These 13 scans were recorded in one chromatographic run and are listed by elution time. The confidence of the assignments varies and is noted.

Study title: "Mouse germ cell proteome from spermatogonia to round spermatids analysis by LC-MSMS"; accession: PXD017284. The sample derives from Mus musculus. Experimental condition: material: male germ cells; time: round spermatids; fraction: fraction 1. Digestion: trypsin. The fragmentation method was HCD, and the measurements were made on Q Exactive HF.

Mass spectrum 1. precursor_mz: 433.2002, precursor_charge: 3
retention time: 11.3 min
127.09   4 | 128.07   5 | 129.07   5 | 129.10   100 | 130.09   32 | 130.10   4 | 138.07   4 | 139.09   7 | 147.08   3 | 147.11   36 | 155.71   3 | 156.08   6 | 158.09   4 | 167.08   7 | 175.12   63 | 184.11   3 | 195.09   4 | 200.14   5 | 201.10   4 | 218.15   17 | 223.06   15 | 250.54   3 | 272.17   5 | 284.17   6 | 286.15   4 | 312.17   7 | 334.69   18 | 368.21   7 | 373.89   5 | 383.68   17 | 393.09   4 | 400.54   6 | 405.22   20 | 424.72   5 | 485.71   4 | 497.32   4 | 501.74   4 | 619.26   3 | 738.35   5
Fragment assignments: -
Possible sequences: unidentified

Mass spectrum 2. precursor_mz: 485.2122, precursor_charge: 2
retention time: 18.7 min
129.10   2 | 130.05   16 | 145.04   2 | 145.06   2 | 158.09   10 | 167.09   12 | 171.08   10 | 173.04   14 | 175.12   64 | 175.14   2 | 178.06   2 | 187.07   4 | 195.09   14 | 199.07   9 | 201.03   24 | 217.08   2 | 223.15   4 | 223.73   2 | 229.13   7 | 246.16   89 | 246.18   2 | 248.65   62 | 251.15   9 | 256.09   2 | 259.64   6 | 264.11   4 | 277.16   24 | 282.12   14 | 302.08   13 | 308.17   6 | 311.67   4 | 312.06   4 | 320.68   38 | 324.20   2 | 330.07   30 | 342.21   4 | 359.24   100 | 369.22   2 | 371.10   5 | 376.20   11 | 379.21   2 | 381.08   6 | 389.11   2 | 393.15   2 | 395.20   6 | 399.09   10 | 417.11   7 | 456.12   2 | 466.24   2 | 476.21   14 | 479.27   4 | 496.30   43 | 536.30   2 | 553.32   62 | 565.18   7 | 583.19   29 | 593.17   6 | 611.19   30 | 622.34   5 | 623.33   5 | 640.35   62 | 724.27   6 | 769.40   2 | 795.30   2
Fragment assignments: -
Possible sequences: not identified

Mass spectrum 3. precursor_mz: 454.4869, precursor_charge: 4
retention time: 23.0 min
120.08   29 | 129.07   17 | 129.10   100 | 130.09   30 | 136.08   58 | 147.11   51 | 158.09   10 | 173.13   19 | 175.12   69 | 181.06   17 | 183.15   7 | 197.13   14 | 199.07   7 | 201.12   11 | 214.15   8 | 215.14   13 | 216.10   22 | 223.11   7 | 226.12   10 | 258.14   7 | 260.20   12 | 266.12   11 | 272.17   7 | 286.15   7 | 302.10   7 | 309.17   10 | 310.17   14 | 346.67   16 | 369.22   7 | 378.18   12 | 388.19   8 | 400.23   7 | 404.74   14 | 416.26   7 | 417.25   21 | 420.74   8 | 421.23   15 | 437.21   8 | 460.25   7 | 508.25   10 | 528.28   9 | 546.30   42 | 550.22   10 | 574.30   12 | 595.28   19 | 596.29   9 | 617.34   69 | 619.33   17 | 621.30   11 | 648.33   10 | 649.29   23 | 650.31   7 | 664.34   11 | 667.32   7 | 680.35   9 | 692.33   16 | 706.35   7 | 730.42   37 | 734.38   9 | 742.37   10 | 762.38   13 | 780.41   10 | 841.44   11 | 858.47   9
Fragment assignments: 175.12 is y1+ +R, 417.25 is y3+ +NK, 546.30 is y4+ +E, 617.34 is y5+ +A, 309.17 is y5++, 730.42 is y6+ +L, 858.47 is y7+ +Q, 216.10 is b2+ +SQ, 158.09 is y1-NH3+, 400.23 is y3-NH3+, 528.28 is y4-H2O+, 841.44 is y7-NH3+, 420.74 is y7-H2O++, 421.23 is y7-NH3++, 199.07 is b2-NH3+, 302.10 is internal DEG
Possible sequences:
- SQQLKDEGAQLAENKR [highly likely]
Mods: none
Formula: C74H127N25O28
Share of listed intensity explained: 32%
Cleavages seen: 7 of 15
From protein: Tetratricopeptide repeat protein 33 (Ttc33, Q9D6K7)
Stretches of unproven order: S1-Q2, Q3-A9, N14-K15

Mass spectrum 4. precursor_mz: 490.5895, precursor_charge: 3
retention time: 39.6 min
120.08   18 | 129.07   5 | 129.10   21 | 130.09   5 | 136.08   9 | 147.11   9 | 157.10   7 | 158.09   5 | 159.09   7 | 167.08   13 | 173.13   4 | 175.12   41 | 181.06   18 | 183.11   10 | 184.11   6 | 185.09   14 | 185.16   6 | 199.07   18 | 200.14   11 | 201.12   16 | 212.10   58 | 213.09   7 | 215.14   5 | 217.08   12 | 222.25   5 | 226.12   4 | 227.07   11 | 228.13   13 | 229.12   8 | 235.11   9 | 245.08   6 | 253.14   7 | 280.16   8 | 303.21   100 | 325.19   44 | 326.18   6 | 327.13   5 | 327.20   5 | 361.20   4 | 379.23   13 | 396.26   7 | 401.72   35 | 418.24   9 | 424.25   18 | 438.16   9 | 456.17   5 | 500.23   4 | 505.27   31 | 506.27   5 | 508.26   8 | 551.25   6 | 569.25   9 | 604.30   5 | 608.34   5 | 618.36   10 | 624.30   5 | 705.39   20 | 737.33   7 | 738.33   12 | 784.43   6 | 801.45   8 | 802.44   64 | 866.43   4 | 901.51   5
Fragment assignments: -
Possible sequences: unidentified

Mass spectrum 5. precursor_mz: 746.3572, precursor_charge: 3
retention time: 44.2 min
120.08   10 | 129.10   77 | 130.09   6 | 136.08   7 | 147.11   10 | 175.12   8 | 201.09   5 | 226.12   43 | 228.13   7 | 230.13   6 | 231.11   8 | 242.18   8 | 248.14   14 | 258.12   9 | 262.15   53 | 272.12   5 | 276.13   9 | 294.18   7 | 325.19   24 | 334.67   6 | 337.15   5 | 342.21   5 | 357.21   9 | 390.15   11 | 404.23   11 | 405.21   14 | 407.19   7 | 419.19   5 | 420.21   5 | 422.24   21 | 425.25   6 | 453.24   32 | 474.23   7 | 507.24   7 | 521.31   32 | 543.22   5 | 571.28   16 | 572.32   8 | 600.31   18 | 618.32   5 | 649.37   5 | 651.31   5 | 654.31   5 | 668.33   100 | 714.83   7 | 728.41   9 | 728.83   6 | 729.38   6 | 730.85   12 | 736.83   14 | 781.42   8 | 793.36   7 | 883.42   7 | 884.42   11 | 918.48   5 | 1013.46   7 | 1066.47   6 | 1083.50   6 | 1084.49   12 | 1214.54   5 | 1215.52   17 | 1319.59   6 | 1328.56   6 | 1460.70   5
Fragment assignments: 175.12 is y1+ +R, 262.15 is y2+ +S, 474.23 is y4+ +PD, 571.28 is y5+ +P, 668.33 is y6+ +P, 334.67 is y6++, 781.42 is y7+ +L, 918.48 is y8+ +H, 1460.70 is y13+, 730.85 is y13++, 242.18 is b2+ +LK, 357.21 is b3+ +D, 1319.59 is b12+, 728.83 is b13++ +H, 651.31 is y6-NH3+, 407.19 is internal PPPD, 543.22 is internal PQMAD, 120.08 is immonium F
Possible sequences:
- LKDFGSEPQMADHLPPPDSR [almost certain]
Mods: none
Formula: C97H149N27O32S
Share of listed intensity explained: 33%
Cleavages seen: 10 of 19
From protein: YLP motif-containing protein 1 (Ylpm1, Q9R0I7)
Stretches of unproven order: L1-K2, F4-E7, P8-D12, P17-D18

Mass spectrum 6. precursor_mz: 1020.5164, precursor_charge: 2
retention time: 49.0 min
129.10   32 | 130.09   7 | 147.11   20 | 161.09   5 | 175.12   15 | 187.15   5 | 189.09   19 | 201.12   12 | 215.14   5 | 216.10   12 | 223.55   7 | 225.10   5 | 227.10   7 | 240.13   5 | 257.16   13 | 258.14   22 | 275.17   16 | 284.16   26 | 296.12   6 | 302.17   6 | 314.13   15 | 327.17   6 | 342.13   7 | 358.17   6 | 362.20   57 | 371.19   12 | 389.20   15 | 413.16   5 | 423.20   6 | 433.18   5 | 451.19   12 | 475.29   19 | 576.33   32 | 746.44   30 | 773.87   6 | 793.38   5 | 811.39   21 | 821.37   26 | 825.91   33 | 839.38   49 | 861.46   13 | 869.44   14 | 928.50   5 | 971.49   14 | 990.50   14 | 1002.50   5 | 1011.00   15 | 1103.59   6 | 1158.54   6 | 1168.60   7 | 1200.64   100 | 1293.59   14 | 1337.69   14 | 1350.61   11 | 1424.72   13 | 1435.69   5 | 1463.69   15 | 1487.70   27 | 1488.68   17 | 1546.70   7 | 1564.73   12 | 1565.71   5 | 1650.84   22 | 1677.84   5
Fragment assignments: -
Possible sequences: no peptide assigned

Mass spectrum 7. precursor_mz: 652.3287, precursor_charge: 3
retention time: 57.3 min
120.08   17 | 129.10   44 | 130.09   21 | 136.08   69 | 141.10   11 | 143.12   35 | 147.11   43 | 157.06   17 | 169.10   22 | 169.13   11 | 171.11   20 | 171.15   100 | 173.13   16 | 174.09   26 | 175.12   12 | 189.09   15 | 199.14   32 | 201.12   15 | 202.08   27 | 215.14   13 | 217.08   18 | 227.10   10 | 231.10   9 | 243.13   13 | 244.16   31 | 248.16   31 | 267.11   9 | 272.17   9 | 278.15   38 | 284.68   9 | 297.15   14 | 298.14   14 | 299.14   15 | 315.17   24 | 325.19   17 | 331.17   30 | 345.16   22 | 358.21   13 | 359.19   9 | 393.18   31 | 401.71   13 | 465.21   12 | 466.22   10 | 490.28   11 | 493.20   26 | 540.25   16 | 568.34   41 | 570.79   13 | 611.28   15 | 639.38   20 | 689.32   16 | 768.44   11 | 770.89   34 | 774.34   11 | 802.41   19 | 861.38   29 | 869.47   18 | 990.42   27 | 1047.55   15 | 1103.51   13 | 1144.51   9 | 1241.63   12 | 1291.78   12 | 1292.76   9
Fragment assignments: 147.11 is y1+ +K, 248.16 is y2+ +T, 490.28 is y4+ +LE, 1047.55 is y9+, 1241.63 is y11+ +GH, 770.89 is y14++ +PAM, 199.14 is b2+ +VV, 129.10 is y1-H2O+, 130.09 is y1-NH3+, 359.19 is y3-H2O+, 171.15 is a2+, 298.14 is internal EPA
Possible sequences:
- VVSEPAMGHSDLLELETK [highly likely]
Mods: none
Formula: C84H139N21O30S
Share of listed intensity explained: 27%
Cleavages seen: 7 of 17
From protein: Intraflagellar transport protein 81 homolog (Ift81, O35594)
Stretches of unproven order: S3-E4, P5-M7, G8-H9, S10-E14, L15-E16

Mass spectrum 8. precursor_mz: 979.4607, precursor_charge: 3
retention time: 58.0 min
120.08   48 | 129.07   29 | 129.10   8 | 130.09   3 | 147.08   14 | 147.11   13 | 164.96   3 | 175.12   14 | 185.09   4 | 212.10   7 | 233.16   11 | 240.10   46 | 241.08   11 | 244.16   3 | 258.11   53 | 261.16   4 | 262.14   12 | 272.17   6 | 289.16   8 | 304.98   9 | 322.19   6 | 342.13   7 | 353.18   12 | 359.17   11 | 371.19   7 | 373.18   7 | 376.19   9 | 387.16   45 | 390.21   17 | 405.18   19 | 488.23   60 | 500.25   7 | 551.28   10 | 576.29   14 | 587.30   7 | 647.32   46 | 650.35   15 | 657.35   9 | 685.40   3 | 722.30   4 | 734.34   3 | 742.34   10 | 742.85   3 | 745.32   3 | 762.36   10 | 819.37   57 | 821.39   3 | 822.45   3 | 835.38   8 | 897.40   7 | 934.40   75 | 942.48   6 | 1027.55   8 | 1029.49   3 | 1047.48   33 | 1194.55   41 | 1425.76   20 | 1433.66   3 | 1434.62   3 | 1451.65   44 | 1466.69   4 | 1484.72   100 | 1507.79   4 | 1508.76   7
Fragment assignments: -
Possible sequences: no confident match

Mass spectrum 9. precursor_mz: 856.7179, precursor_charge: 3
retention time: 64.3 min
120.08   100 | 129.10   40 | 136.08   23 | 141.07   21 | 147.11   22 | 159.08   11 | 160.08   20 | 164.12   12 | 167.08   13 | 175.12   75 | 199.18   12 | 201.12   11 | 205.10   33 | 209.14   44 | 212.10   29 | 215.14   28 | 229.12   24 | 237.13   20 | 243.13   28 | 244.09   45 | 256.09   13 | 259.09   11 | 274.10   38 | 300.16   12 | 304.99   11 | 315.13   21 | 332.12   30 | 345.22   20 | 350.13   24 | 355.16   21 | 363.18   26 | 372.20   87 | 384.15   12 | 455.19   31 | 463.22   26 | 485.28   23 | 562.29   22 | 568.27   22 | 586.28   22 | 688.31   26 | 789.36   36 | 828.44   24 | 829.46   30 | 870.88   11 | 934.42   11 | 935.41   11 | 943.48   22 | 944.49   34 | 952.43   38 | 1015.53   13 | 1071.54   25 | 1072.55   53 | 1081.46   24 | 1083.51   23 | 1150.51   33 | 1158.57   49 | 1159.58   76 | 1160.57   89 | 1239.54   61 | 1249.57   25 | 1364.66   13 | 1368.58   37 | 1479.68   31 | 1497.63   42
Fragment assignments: -
Possible sequences: no peptide assigned

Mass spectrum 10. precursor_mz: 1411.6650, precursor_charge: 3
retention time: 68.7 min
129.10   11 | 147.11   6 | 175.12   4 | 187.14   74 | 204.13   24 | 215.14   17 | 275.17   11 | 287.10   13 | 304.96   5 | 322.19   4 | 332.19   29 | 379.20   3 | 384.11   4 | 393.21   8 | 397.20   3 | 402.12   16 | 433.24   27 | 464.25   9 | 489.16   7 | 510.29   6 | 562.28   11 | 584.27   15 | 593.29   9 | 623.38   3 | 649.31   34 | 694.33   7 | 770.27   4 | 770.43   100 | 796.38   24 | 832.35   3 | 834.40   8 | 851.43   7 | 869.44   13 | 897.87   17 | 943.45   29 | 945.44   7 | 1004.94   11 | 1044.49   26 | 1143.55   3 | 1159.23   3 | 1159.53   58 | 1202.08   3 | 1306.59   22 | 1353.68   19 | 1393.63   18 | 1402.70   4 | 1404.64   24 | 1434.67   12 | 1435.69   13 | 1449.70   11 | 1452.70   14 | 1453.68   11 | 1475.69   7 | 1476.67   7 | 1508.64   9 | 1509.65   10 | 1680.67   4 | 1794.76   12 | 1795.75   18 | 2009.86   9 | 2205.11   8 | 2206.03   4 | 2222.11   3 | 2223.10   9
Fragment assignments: -
Possible sequences: unidentified

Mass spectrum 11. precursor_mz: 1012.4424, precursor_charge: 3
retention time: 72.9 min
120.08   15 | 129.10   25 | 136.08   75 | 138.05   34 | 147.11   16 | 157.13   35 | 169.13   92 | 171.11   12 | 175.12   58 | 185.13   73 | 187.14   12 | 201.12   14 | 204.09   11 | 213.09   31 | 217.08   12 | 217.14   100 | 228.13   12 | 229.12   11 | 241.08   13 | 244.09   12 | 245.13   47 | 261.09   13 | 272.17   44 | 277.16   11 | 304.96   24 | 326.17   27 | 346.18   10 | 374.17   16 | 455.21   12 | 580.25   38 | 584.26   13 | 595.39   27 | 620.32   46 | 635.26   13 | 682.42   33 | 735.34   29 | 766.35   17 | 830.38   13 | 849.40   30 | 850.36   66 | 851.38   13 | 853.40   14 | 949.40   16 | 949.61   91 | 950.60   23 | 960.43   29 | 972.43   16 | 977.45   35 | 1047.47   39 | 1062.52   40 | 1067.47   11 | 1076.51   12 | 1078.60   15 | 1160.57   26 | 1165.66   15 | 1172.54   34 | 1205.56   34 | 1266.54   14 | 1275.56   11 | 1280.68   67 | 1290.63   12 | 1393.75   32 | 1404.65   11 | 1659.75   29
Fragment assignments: -
Possible sequences: not identified

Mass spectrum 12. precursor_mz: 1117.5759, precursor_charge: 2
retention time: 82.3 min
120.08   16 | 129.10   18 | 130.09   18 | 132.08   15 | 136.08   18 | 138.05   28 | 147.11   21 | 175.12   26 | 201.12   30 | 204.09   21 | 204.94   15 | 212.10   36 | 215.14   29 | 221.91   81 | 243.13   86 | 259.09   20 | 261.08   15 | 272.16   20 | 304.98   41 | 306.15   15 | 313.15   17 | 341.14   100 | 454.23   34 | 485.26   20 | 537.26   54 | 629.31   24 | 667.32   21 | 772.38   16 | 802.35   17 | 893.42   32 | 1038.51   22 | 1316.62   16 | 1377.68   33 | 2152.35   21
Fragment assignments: -
Possible sequences: not identified

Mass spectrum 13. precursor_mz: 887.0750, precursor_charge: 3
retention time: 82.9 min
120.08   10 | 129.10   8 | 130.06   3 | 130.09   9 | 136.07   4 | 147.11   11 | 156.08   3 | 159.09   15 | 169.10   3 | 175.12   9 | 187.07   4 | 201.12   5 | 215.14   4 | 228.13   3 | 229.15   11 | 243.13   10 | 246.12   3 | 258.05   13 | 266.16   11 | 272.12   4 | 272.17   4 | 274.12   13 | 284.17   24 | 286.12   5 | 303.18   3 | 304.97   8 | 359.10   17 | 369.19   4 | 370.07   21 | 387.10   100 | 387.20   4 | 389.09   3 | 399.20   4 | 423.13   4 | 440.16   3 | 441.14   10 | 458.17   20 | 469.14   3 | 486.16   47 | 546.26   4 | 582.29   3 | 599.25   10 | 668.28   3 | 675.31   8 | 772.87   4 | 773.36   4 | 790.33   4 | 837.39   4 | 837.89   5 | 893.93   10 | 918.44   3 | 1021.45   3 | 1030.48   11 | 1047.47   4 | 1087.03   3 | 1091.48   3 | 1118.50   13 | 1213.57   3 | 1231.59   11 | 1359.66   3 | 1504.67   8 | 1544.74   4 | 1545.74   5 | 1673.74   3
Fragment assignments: -
Possible sequences: no peptide assigned